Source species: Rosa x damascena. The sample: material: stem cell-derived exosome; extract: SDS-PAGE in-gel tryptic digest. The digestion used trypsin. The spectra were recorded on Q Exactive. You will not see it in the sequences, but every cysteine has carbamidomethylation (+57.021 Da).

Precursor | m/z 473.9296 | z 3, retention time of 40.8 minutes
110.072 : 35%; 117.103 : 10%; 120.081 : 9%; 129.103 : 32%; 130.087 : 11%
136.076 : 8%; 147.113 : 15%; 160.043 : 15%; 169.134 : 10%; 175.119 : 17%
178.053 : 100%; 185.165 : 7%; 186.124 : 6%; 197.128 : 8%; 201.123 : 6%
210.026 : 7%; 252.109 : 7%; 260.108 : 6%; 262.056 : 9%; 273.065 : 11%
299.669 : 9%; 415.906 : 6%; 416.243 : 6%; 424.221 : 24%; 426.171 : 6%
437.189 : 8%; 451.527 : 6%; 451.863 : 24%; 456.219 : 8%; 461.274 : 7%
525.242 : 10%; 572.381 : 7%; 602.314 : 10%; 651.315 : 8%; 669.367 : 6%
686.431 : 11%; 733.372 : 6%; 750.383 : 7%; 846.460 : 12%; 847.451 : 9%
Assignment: SSHNVILAHATAAK
Est. probability: 90%
Mods: none | Calculated mass: 1418.7630 Da | Precursor error: +2.8 ppm | Cleavages seen: 7 of 13 | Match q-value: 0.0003 | Neutral mass: 1418.767 Da | Stretches of unproven order: H3-N4, A10-A13
Marked peaks:
ion	m/z
imm. H	110.07
y1-H2O	129.10
y1-NH3	130.09
y1	147.11
y2-NH3	201.12
y6++	299.67
y12+++	415.91
y12+++ isotope	416.24
b4	426.17
y5	461.27
b5	525.24
y7	669.37